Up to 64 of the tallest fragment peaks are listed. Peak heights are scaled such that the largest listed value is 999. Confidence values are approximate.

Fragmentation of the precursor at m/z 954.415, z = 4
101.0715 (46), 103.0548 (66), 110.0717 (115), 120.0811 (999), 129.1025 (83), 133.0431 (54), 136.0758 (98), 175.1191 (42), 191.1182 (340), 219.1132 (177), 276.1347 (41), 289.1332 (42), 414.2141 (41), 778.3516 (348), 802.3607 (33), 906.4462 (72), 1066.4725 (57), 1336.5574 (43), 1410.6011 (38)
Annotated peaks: y1 +R = 175.1191 | y7 = 778.3516 | y8 +K = 906.4462 | y9 +C[+57.0215] = 1066.4725 | y12 +SEQ = 1410.6011 | b2 +FA = 219.1132 | b3 +G = 276.1347 | a2 = 191.1182 | C[+57.0215]K internal = 289.1332 | YLH internal = 414.2141 | immonium Q = 101.0715 | immonium H = 110.0717 | immonium F = 120.0811 | immonium C(cam) = 133.0431 | immonium Y = 136.0758
Candidate: FAGNSDLVYLHC[+57.0215]EVYLC[+57.0215]DTM[+15.9949]SEQC[+57.0215]KPTC[+57.0215]SGTR [60%]

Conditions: This one is from Rattus norvegicus. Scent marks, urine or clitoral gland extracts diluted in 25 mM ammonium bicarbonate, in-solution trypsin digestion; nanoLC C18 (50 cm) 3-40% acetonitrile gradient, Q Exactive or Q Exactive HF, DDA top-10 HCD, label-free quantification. Sample details: method: nanoLC-MS/MS, data-dependent acquisition, label-free. The proteins had been digested by trypsin.